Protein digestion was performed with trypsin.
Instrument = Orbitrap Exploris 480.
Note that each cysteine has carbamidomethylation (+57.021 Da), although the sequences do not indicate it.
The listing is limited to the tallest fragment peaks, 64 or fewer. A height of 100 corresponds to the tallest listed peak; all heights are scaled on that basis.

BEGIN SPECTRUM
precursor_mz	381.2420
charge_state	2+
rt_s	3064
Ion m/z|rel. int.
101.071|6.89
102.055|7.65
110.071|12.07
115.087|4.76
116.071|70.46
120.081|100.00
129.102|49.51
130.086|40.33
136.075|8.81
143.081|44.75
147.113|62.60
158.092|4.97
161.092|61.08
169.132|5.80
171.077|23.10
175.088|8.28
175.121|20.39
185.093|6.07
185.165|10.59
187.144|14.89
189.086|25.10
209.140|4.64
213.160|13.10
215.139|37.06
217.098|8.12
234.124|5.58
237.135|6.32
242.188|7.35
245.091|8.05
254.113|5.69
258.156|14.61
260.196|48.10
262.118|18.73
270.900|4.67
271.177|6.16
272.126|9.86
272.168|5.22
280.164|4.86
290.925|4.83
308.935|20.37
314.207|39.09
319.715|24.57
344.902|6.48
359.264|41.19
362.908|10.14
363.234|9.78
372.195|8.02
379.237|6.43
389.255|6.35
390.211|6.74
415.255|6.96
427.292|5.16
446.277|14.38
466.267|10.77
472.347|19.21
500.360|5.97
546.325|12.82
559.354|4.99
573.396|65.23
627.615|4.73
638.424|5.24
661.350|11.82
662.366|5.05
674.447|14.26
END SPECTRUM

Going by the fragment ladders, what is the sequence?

The precursor sits at m/z 381.2420 with charge 2+, so the neutral mass is 760.469 Da.

The y-ion series, read from the C-terminus, with a start of 19.018 (water plus a proton):
y1 147.113: +128.095 = K
y2 260.196: +113.083 = L/I
y3 359.264: +99.068 = V
y4 472.347: +113.083 = L/I
y5 573.396: +101.049 = T
y6 674.447: +101.051 = T
Spacing between the final y ion and MH+: 87.03 = S

The peptide that matches is STTIVIK, with a calculated mass of 760.469 Da. The ladders do not distinguish L from I.

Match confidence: firm, 99%
Matched peaks: 129.102 [y1-H2O]; 130.086 [y1-NH3]; 147.113 [y1]; 161.092 [a2]; 171.077 [b2-H2O]; 189.086 [b2]; 242.188 [y2-H2O]; 260.196 [y2]; 272.126 [b3-H2O]; 314.207 [int TIV]; 359.264 [y3]; 415.255 [int TTIV]; 427.292 [int TIVI]; 472.347 [y4]; 573.396 [y5]; 674.447 [y6]